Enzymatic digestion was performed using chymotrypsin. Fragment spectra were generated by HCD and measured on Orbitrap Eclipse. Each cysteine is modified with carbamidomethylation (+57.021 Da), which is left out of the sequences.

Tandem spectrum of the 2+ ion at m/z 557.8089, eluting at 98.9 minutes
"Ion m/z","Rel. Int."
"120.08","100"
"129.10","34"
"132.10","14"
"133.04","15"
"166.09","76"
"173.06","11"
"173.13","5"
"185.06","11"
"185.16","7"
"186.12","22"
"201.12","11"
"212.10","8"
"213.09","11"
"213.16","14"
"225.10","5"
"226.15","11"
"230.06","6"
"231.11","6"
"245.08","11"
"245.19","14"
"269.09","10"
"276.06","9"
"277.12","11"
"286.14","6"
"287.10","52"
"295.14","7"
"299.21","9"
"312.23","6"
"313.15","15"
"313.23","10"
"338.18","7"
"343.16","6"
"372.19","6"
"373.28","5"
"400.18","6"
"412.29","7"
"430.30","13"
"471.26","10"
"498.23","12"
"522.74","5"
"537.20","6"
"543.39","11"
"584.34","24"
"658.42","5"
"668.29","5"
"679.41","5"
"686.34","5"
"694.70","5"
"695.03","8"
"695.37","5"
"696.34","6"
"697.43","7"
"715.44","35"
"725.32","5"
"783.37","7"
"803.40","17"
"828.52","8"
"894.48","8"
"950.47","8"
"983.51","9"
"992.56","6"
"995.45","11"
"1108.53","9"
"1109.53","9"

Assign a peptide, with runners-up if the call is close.
1. DGNLGDLGKLL (99%)

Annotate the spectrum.
132.10  y1
245.19  y2
373.28  y3
430.30  y4
543.39  y5
658.42  y6
715.44  y7
828.52  y8
173.06  b2
287.10  b3
400.18  b4
983.51  b10
412.29  y4-18
697.43  y7-18
269.09  b3-18
668.29  b7-17
372.19  a4
286.14  int(LGD)
299.21  int(LGK)
343.16  int(GDLG)

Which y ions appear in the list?
y1, y2, y3, y4, y5, y6, y7 and y8.

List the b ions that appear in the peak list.
b2, b3, b4 and b10.

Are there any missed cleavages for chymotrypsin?
Cleavage did not occur after L4, L7 and L10; the total is 3.